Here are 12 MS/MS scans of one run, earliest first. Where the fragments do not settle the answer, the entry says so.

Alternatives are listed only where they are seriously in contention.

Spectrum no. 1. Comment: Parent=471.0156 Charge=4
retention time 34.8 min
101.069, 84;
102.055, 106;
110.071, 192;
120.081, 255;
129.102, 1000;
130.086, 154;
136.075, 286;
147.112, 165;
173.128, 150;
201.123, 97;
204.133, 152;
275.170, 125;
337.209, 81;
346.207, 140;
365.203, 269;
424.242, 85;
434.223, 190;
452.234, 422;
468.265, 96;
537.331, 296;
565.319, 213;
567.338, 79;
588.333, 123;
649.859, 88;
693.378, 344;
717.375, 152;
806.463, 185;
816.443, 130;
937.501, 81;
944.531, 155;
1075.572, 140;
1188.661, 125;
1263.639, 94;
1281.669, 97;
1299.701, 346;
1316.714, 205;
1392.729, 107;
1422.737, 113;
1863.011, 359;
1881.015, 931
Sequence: RAHSIQIMKVEEIAAGK
Est. probability: 99%
Calculated mass: 1880.0302 Da
Share of listed intensity explained: 68%
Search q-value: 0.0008
Neutral mass: 1880.033 Da
Fragment matches: y1-H2O 129.102, b4 452.234, y12-NH3 1299.701, b6 693.378, b3 365.203, b5 565.319, y12 1316.714, immonium H 110.071, b4-H2O 434.223, b7 806.463, y1 147.112, y9 944.531, y1-NH3 130.086, y7 717.375, y2 204.133, int SI-CO 173.128, y4 346.207, y10 1075.572, y8 816.443, y3 275.170, y11 1188.661, y6 588.333, b12 1422.737, immonium E 102.055, int SI 201.123, y12-H2O^2 649.859, a4 424.242, b8 937.501, a3 337.209

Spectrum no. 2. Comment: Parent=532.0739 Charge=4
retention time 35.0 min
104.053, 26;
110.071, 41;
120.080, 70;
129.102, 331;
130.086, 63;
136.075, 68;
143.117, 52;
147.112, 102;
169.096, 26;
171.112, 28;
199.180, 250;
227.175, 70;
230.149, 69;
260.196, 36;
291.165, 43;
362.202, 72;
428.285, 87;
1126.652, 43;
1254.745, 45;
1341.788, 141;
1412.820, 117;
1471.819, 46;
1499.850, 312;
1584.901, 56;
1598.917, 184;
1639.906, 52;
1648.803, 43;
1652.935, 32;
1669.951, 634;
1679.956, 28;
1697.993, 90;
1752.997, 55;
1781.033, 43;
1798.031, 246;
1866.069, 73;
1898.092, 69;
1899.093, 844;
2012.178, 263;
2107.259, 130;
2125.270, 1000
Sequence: LITKAVSASKERGGVSLPALK
Est. probability: 99%
Calculated mass: 2124.2630 Da
Share of listed intensity explained: 83%
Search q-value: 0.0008
Neutral mass: 2124.266 Da
Fragment matches: prec 2125.270, y19 1899.093, y17 1669.951, y1-H2O 129.102, y15 1499.850, y20 2012.178, a2 199.180, y16 1598.917, b13 1341.788, y14 1412.820, y1 147.112, b17 1697.993, y4 428.285, b19 1866.069, b2 227.175, int TK 230.149, y1-NH3 130.086, b16 1584.901, int AV-CO 143.117, y12 1254.745, y11 1126.652, y18-NH3 1781.033, y2 260.196, y17-NH3 1652.935, int AV 171.112, int PA 169.096

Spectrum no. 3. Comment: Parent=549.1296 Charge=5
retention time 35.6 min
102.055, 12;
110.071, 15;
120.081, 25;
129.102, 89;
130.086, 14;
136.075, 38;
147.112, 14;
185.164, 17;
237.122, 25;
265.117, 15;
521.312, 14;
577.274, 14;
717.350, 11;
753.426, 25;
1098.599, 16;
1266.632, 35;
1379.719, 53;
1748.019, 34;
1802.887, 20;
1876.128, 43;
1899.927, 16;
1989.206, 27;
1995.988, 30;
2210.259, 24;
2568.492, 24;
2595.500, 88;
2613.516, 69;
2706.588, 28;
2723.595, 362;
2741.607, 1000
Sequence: PRKIEEIKDFLLTARRKDAKSVK
Est. probability: 60%
Neutral mass: 2740.612 Da
Fragment matches: prec 2741.607, y1-H2O 129.102, b22 2595.500, y16 1876.128, y15 1748.019, y17 1989.206, b6 753.426, immonium F 120.081, b18 2210.259, y1 147.112, y1-NH3 130.086, immonium E 102.055

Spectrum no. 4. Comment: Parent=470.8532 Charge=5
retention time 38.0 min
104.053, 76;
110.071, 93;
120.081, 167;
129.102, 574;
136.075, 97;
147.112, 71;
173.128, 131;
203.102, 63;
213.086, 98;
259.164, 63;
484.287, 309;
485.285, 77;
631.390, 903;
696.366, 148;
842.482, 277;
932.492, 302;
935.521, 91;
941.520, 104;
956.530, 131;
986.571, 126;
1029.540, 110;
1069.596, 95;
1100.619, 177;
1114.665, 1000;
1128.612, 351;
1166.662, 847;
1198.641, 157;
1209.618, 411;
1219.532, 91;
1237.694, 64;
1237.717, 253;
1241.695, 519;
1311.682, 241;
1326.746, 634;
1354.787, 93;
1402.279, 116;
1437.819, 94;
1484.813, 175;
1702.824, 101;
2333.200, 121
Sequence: KFAMKEMGTPDVRIDTRLNK
Est. probability: 90%
Calculated mass: 2349.2297 Da
Share of listed intensity explained: 44%
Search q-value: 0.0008
Neutral mass: 2349.230 Da
Fragment matches: y9 1114.665, y5 631.390, y11 1326.746, y1-H2O 129.102, int DVRI 484.287, y13 1484.813, immonium F 120.081, int PDVRID 696.366, b15-NH3 1702.824, int TRLN 485.285, immonium M 104.053, y1 147.112

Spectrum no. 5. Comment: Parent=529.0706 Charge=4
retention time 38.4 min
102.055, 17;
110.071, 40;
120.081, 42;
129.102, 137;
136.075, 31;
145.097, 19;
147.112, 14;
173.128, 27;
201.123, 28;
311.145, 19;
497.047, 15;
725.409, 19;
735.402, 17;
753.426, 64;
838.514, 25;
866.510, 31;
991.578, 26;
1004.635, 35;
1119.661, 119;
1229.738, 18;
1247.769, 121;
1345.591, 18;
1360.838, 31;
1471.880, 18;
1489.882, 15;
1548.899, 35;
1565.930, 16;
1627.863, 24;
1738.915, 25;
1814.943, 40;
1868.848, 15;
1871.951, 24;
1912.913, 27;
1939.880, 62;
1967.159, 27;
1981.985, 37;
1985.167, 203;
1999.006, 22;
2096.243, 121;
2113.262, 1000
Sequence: PRKIEEIKDFLLTARRK
Est. probability: 90%
Calculated mass: 2112.2531 Da
Share of listed intensity explained: 61%
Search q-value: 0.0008
Neutral mass: 2112.253 Da
Fragment matches: prec 2113.262, y1-H2O 129.102, y9 1119.661, b6 753.426, immonium F 120.081, y8 1004.635, y11 1360.838, b7 866.510, b16 1967.159, a7 838.514, y10-H2O 1229.738, y12-H2O 1471.880, immonium E 102.055, y12 1489.882, y1 147.112

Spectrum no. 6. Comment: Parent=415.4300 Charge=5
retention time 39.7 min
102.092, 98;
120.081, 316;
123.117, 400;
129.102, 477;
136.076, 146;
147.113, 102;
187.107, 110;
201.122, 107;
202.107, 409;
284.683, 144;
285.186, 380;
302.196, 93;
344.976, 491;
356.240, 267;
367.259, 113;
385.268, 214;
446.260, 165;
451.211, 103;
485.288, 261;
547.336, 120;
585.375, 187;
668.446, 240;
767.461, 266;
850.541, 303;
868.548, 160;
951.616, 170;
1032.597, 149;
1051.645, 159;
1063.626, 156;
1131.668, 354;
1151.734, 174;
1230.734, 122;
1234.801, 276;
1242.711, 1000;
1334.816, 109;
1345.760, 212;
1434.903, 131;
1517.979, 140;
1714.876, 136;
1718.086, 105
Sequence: ARGVQDTDVVNRLATAMKK
Est. probability: 90%
Calculated mass: 2072.1161 Da
Share of listed intensity explained: 16%
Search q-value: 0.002
Neutral mass: 2072.114 Da
Fragment matches: y1-H2O 129.102, y10 1131.668, y12 1345.760, y9 1032.597, y11 1230.734, y1 147.113

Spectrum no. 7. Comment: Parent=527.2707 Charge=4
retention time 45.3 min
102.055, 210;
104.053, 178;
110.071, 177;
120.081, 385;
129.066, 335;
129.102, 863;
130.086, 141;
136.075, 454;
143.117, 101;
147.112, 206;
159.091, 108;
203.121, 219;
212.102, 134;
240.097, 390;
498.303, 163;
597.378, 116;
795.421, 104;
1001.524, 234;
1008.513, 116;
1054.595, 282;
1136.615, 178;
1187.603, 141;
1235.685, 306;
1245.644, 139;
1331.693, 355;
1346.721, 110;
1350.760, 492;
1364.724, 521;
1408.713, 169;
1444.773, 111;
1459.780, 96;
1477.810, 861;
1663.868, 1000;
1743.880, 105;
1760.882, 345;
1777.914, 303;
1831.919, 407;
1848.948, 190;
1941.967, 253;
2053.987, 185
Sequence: EQANGELEVKIRDWYQK
Est. probability: 99%
Calculated mass: 2105.0542 Da
Share of listed intensity explained: 57%
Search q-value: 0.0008
Neutral mass: 2105.054 Da
Fragment matches: y13 1663.868, y1-H2O 129.102, y11 1477.810, y10 1364.724, immonium Y 136.075, b2-H2O 240.097, y14-NH3 1760.882, y9 1235.685, y14 1777.914, a1 102.055, y1 147.112, y15 1848.948, y8 1136.615, y1-NH3 130.086, y7 1008.513, y10-H2O 1346.721, immonium W 159.091, y12-NH3^2 795.421

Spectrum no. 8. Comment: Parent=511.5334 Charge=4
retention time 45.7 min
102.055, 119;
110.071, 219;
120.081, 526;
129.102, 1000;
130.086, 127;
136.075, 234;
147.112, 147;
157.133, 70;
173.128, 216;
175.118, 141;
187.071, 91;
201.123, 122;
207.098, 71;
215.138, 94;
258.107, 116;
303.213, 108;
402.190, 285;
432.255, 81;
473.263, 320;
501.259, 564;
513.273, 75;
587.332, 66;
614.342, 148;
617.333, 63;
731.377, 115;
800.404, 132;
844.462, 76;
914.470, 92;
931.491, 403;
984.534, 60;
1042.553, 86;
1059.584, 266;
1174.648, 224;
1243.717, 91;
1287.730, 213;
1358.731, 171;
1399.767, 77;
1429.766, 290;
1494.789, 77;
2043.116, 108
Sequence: RMNVLADALKSINNAEKR
Est. probability: 99%
Calculated mass: 2042.1055 Da
Share of listed intensity explained: 57%
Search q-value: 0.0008
Neutral mass: 2042.104 Da
Fragment matches: b4 501.259, y8 931.491, a4 473.263, y13 1429.766, b3 402.190, y9 1059.584, int SI-CO 173.128, y12 1358.731, b5 614.342, y1 175.118, b7 800.404, int SI 201.123, immonium E 102.055, int ADA 258.107, y6 731.377, y2 303.213, prec 2043.116, y8-NH3 914.470, int AD 187.071, y11 1243.717, y9-NH3 1042.553, y3 432.255, y7 844.462, y5 617.333, b9 984.534

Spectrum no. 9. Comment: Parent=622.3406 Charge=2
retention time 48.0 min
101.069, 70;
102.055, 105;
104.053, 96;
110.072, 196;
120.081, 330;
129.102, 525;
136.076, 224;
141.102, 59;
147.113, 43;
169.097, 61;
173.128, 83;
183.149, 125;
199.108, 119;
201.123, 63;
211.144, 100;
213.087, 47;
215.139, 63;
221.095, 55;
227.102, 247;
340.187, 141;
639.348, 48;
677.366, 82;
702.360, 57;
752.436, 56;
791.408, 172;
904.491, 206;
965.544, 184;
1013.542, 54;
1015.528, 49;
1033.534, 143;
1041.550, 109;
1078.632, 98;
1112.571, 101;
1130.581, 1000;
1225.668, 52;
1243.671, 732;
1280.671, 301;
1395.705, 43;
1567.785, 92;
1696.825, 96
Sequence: IPELNGKLTGMA
Est. probability: 99%
Calculated mass: 1242.6642 Da
Share of listed intensity explained: 50%
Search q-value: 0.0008
Neutral mass: 1242.667 Da
Fragment matches: y11 1130.581, prec 1243.671, y9 904.491, y8 791.408, y10 1033.534, b3 340.187, a2 183.149, immonium E 102.055, y11-H2O 1112.571, b2 211.144, immonium M 104.053, y7 677.366, b7 752.436, y2 221.095, y10-H2O 1015.528, int PELNGK 639.348

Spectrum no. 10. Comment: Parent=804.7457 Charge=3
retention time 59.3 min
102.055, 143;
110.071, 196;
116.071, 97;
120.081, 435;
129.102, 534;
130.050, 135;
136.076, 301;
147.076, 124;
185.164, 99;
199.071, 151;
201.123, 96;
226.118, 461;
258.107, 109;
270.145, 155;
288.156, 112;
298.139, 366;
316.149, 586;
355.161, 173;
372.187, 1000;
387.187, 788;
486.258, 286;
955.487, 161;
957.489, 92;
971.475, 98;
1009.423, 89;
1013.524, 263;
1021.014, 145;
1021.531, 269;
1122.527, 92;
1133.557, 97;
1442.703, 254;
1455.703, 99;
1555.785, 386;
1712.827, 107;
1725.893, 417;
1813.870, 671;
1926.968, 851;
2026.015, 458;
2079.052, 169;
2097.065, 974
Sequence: (ac)-SSVAVLTQESFAEHRSGLVPQQ
Est. probability: 90%
Calculated mass: 2411.2081 Da
Share of listed intensity explained: 76%
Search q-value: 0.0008
Neutral mass: 2411.215 Da
Fragment matches: y3 372.187, y19 2097.065, y17 1926.968, b4 387.187, y16 1813.870, b3 316.149, int PQ 226.118, y18 2026.015, immonium F 120.081, b3-H2O 298.139, b5 486.258, y18^2 1013.524, immonium H 110.071, y3-NH3 355.161, y19-H2O 2079.052, y17-NH3^2 955.487, b2-H2O 199.071, b19^2 1021.014, a1 102.055, b1 130.050, y1 147.076, a3 288.156, y2-NH3 258.107, y15 1712.827, b18^2 971.475, b21^2 1133.557, b9 957.489

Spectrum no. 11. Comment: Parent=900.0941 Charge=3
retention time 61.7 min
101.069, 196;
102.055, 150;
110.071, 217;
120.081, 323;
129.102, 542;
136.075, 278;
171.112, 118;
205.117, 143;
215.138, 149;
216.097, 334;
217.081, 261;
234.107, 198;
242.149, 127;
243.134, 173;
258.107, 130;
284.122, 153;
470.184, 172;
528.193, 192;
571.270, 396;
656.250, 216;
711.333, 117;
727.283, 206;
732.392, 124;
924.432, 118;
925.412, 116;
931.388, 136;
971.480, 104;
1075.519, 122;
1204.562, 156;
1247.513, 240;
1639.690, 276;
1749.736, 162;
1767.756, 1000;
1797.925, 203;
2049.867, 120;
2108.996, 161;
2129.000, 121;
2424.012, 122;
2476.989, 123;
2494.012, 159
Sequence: LEEQAPEGADIQNVEDEVKEQIQS
Est. probability: 90%
Calculated mass: 2697.2617 Da
Share of listed intensity explained: 34%
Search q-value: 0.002
Neutral mass: 2697.260 Da
Fragment matches: b5 571.270, y2-H2O 216.097, y2-NH3 217.081, y2 234.107, immonium Q 101.069, b2 243.134, int PEGAD 470.184, y10 1204.562, int PEG 284.122, immonium E 102.055, a2 215.138, int EGA 258.107, y6 732.392, y9 1075.519, b9 925.412

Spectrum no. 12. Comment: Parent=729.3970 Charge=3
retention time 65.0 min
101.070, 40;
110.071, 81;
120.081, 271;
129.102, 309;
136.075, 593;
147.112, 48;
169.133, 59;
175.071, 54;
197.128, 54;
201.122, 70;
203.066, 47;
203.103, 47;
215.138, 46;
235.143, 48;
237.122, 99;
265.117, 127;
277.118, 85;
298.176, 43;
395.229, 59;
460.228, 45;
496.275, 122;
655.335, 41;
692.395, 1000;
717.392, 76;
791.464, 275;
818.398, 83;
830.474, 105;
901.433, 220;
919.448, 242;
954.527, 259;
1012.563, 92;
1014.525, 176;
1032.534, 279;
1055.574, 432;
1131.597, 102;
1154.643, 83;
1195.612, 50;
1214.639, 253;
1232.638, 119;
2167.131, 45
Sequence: DSPNKLYTLVTYVPVTTFK
Est. probability: 99%
Calculated mass: 2185.1671 Da
Share of listed intensity explained: 91%
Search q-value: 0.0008
Neutral mass: 2185.169 Da
Fragment matches: y6 692.395, immonium Y 136.075, y9 1055.574, y1-H2O 129.102, b9 1032.534, y7 791.464, immonium F 120.081, y8 954.527, b11-H2O 1214.639, b8 919.448, b8-H2O 901.433, b9-H2O 1014.525, int YT 265.117, y4 496.275, b11 1232.638, b10 1131.597, int YT-CO 237.122, y10 1154.643, b7 818.398, int PNKLYT 717.392, int VT 201.122, y3 395.229, int VP-CO 169.133, a2 175.071, int VP 197.128, y1 147.112, int TT 203.103, b2 203.066, int TL 215.138, b8^2 460.228, y5^2 298.176, b6 655.335

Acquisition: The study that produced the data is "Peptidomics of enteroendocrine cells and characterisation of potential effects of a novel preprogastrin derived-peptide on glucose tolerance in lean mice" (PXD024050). Organism of origin: Mus musculus. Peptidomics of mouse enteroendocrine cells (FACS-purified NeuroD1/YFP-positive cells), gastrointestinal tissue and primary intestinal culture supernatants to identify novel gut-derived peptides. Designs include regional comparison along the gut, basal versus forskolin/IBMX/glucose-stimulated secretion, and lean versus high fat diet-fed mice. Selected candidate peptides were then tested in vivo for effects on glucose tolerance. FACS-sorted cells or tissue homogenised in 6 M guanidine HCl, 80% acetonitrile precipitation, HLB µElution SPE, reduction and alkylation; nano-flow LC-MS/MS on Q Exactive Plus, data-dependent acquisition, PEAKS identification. Was there a digestion step? No, the peptides were measured without protease treatment.